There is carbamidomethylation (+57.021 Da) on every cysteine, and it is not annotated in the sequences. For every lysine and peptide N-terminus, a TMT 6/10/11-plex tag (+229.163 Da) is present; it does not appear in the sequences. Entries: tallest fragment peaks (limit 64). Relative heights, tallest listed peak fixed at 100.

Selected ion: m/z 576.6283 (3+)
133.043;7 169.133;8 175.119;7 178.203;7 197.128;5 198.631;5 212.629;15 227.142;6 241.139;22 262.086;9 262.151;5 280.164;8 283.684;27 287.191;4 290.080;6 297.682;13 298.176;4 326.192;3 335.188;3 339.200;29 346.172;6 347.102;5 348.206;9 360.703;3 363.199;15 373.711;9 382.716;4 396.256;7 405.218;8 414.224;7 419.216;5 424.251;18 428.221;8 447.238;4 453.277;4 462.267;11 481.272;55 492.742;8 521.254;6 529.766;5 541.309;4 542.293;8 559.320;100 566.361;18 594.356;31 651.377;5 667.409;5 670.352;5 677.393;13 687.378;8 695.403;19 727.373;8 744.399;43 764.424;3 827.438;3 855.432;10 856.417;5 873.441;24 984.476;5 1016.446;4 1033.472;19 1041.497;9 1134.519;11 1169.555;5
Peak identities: [(133.043, "C(cam) immonium"), (169.133, "int(PV-CO)"), (175.119, "y1"), (197.128, "int(PV)"), (212.629, "b2++"), (241.139, "b3++"), (262.086, "int(TC)"), (262.151, "y2"), (280.164, "y5++"), (287.191, "b1"), (290.080, "int(CE)"), (297.682, "b4++"), (298.176, "int(PVT)"), (335.188, "y6-H2O++"), (339.200, "b5-H2O++"), (346.172, "y3-NH3"), (347.102, "int(CEG)"), (348.206, "b5++"), (363.199, "y3"), (396.256, "a2"), (419.216, "b6-H2O++"), (424.251, "b2"), (428.221, "b6++"), (453.277, "a3"), (462.267, "y4"), (481.272, "b3"), (492.742, "b7++"), (521.254, "b8++"), (541.309, "y5-H2O"), (542.293, "y5-NH3"), (559.320, "y5"), (566.361, "a4"), (594.356, "b4"), (667.409, "a5"), (670.352, "y6-NH3"), (677.393, "b5-H2O"), (687.378, "y6"), (695.403, "b5"), (727.373, "y7-NH3"), (744.399, "y7"), (827.438, "a6"), (855.432, "b6"), (856.417, "y8-NH3"), (873.441, "y8"), (984.476, "b7"), (1016.446, "y9-NH3"), (1033.472, "y9"), (1041.497, "b8"), (1134.519, "y10"), (1169.555, "b9")]
Putative IDs:
1. GHGLTCEGQPVTSR: high
Molecular formula: C68[13C]4H119N22[15N]O24S
Calculated mass: 1726.8624 Da
Share of listed intensity explained: 87%
Bond coverage: 13 of 13
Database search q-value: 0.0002
Protein match: FGGY carbohydrate kinase domain-containing protein (Fggy, A2AJL3)
Protein positions: 276-289
Observed mass: 1726.863 Da
Order not shown by the fragments: none

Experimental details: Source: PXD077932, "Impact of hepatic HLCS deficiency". The specimen is from Mus musculus. The sample: run type: fraction series; material: liver; genotype: Hlcs floxed; time: 24 h fasted; tmt mix: eGFP-injected control and iCre-injected Hlcs liver knockout; fraction: 24. The digestion used trypsin. Spectra were recorded on Orbitrap Fusion Lumos using HCD fragmentation.